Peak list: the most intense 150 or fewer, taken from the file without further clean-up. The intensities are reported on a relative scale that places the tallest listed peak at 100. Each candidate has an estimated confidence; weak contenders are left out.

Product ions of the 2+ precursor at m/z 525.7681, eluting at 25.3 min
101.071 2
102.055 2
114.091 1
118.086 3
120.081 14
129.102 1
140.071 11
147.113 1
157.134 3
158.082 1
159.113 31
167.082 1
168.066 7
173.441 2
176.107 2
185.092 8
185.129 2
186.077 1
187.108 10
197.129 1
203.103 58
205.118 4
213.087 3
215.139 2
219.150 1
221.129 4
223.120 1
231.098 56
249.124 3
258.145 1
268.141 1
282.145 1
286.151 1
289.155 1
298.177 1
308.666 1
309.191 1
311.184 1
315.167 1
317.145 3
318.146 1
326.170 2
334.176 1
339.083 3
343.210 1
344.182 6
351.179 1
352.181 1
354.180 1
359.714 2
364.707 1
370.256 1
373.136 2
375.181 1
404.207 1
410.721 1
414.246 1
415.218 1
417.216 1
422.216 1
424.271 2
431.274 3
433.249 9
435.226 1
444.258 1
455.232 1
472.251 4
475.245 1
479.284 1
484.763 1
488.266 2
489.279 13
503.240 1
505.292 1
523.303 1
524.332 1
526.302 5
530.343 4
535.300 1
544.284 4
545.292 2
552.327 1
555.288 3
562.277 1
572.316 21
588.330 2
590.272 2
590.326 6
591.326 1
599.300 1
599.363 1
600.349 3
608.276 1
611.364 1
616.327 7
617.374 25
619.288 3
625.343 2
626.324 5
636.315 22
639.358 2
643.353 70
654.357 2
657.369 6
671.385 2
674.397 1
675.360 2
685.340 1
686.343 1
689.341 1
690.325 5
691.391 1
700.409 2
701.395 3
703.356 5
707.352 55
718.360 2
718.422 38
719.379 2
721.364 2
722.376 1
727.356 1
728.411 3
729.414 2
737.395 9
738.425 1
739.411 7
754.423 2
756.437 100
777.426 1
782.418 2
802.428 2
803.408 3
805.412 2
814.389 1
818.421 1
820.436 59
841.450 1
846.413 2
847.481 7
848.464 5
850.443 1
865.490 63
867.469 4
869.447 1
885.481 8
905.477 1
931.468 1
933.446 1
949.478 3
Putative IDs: {"TELAM[+15.9949]RQSV": "99%"}
Calculated mass: 1049.5175 Da | Intensity explained: 57% | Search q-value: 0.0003 | Organism: Homo sapiens | Order taken from the database: none
Explained peaks:
imm Q 101.071
imm E 102.055
y1+ 118.086
y2-H2O+ 187.108
a2+ 203.103
y2+ 205.118
b2-H2O+ 213.087
b2+ 231.098
y3-H2O+ 315.167
b3-H2O+ 326.170
b3+ 344.182
y6++ 354.180
int AM[+15.9949]R 375.181
y7++ 410.721
b4+ 415.218
y4-NH3+ 472.251
y8++ 475.245
int LAM[+15.9949]R 488.266
y4+ 489.279
int AM[+15.9949]RQ 503.240
y5-CH4SO+ 572.316
y5-NH3+ 619.288
y5+ 636.315
y6-CH4SO+ 643.353
b6-CH4SO+ 654.357
y6-H2O+ 689.341
y6-NH3+ 690.325
y6+ 707.352
b6+ 718.360
y7-CH4SO+ 756.437
b7-CH4SO+ 782.418
y7-H2O+ 802.428
y7-NH3+ 803.408
a7+ 818.421
y7+ 820.436
b7+ 846.413
b8-CH4SO+ 869.447
y8-CH4SO+ 885.481
y8-H2O+ 931.468
b8+ 933.446
y8+ 949.478

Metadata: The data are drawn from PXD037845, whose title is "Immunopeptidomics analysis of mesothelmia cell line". Sample: Homo sapiens. Digestion enzyme: none used. Run on Orbitrap Fusion.